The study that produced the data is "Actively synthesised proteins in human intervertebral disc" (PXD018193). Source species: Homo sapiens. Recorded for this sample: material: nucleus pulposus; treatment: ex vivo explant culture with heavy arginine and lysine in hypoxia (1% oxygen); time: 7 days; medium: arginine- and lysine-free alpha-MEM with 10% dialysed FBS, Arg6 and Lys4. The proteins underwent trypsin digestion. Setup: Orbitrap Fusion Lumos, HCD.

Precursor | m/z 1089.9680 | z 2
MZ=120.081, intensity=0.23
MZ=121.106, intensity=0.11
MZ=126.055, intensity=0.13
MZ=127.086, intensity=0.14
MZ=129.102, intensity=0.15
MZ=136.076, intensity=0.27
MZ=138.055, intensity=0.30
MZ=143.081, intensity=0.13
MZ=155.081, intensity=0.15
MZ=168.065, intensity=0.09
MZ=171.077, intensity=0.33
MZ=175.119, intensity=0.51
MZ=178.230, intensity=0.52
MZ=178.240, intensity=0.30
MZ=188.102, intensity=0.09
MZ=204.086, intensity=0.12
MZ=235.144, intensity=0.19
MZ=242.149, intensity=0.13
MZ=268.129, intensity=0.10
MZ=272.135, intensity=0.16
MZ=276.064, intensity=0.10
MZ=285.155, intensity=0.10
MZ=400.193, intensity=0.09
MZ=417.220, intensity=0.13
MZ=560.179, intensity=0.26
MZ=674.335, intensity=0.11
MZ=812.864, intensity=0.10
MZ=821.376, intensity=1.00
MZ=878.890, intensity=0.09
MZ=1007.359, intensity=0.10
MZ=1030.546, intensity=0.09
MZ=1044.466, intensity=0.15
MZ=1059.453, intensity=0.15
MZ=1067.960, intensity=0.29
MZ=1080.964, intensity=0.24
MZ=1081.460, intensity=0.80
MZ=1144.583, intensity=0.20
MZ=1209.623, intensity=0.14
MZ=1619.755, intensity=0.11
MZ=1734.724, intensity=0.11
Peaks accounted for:
immonium Y 136.076
y1 175.119
a2 235.144
y2-NH3 272.135
y3-NH3 400.193
y3 417.220
b4 560.179
y15++ 878.890
y9 1030.546
prec-H2O++ 1080.964
prec-NH3++ 1081.460
y10 1144.583
y14 1619.755
Proposed sequence: VYC(+57.02)DMNTENGGWTVIQNR with a sodium ion in place of a proton (+21.982 Da); the site is not settled
Confidence in the match: about even